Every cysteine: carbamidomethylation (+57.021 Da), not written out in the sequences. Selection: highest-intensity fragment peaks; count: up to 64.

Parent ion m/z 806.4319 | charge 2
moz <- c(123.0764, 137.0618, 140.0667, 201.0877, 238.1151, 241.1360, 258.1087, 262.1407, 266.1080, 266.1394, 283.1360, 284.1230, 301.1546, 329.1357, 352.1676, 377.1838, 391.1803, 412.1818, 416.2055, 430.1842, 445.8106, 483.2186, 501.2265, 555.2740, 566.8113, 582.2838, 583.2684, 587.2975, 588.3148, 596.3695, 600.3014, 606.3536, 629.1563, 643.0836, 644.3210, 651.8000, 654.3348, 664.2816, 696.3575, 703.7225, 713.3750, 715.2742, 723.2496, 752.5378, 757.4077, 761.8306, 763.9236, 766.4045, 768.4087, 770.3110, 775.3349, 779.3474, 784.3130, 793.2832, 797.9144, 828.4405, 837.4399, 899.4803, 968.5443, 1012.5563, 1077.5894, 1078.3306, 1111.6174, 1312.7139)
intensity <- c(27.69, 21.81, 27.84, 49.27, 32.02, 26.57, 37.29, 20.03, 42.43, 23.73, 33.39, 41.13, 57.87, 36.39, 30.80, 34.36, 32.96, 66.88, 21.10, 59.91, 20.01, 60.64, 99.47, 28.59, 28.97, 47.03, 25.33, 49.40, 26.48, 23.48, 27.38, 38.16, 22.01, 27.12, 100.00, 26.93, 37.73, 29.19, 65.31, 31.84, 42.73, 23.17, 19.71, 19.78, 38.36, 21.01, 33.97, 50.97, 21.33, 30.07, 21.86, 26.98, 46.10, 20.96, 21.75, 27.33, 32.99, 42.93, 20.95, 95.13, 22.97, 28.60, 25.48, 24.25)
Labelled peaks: 262.1407 y(2); 391.1803 y(3); 587.2975 y(5); 644.3210 y(6); 757.4077 y(7); 828.4405 y(8); 899.4803 y(9); 1012.5563 y(10); 1111.6174 y(11); 301.1546 b(2); 430.1842 b(3); 501.2265 b(4); 600.3014 b(5); 713.3750 b(6); 968.5443 b(9); 283.1360 b(2)-H2O; 284.1230 b(2)-NH3; 412.1818 b(3)-H2O; 483.2186 b(4)-H2O; 582.2838 b(5)-H2O; 583.2684 b(5)-NH3; 696.3575 b(6)-NH3; 766.4045 b(7)-H2O; 837.4399 b(8)-H2O; 797.9144 prec-NH3++; 201.0877 internal EA
Peptide matches:
1) EK[Carbamyl]EAVLAALGPVEDK (prob. 0.70)
2) [Carbamyl]-EKEAVLAALGPVEDK (prob. 0.20)
Positional isomers that this scan does not fully resolve.
Protein match: Methyltransferase domain-containing protein (C439_06805, M0J3F6)
Location: 35-49
Protein's organism: Haloferax mediterranei
Precursor neutral mass: 1610.849 Da

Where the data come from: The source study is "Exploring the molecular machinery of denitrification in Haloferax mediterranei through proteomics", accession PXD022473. The sample analysed here came from Haloferax mediterranei ATCC 33500. The sample was digested using trypsin. Fragmentation technique: CID.